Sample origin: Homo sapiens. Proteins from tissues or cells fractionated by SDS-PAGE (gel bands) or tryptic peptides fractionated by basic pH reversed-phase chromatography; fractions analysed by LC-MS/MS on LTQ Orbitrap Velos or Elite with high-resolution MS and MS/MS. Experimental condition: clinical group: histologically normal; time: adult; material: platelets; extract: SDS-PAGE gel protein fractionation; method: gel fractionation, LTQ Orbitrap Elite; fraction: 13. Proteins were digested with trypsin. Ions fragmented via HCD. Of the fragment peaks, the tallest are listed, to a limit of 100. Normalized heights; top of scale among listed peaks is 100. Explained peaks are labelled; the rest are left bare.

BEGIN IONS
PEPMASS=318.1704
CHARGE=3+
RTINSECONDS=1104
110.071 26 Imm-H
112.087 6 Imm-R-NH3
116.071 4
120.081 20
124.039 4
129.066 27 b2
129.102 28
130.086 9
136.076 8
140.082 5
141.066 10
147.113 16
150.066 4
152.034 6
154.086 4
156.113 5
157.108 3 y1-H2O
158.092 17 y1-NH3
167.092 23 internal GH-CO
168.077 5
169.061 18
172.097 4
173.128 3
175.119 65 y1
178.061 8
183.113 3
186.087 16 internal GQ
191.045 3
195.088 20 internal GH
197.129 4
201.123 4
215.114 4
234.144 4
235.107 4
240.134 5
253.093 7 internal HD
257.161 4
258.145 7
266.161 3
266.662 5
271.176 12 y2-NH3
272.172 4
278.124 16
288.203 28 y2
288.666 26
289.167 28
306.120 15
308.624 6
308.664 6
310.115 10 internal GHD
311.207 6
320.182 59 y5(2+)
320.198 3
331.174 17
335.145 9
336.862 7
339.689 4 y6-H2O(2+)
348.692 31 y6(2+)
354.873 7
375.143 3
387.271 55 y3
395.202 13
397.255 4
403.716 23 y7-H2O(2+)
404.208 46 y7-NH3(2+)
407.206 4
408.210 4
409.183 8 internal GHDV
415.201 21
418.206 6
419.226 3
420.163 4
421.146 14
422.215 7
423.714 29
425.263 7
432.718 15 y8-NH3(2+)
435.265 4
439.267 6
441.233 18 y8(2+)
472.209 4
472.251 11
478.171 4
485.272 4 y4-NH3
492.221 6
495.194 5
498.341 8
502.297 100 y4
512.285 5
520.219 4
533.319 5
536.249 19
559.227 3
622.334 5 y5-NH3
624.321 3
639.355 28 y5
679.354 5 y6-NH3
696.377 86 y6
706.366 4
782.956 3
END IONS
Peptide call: AGQGHDVLR
Probability correct: 99%
Formula: C39H65N15O13
Share of listed intensity explained: 57%
Bond coverage: 8 of 8
Protein match: Docking protein 1 (DOK1, Q99704)
Residues whose order the peaks leave open: none